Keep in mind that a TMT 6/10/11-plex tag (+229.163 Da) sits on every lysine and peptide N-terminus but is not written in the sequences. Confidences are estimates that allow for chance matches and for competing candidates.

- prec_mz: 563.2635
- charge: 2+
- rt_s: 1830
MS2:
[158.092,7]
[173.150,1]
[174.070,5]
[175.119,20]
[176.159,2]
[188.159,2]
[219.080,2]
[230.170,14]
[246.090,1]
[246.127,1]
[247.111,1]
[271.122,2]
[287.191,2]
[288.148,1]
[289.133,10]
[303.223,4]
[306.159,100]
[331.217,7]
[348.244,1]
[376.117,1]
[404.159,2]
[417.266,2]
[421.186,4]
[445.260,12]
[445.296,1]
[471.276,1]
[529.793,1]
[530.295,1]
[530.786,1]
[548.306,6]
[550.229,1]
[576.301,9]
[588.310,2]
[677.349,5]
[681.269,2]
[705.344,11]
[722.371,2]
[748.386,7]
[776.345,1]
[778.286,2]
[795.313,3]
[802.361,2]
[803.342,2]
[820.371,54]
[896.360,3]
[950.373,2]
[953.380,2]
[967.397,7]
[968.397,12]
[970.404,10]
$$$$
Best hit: TNMEDMR (confident)
Molecular formula: C41[13C]4H77N12[15N]O16S2
Calculated mass: 1124.5157 Da
Cleavages seen: 6 of 6
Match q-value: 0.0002
Taxon: Drosophila melanogaster
Neutral mass: 1124.512 Da
Stretches of unproven order: none
Ions assigned: y1 at 175.119, y2 at 306.159, y3 at 421.186, y4 at 550.229, y5 at 681.269, y6 at 795.313, b1 at 331.217, b2 at 445.260, b3 at 576.301, b4 at 705.344, b5 at 820.371, y1-NH3 at 158.092, y2-H2O at 288.148, y2-NH3 at 289.133, y3-NH3 at 404.159, y6-NH3 at 778.286, b5-H2O at 802.361, b5-NH3 at 803.342, a1 at 303.223, a2 at 417.266, a3 at 548.306, a4 at 677.349, int(NM) at 246.090, int(MED) at 376.117, cleaved tag at 230.170

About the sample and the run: Taxon: Drosophila melanogaster. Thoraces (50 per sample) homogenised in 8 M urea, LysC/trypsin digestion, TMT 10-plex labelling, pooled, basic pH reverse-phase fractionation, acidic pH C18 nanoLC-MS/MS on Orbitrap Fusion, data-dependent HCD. The sample: run type: fraction series; strain: w1118; material: thorax (skeletal muscle), male; mixed conditions: age 1 week and 8 weeks; fraction: 1. Digestion was done with trypsin. Precursors were fragmented using HCD; instrument: Orbitrap Fusion.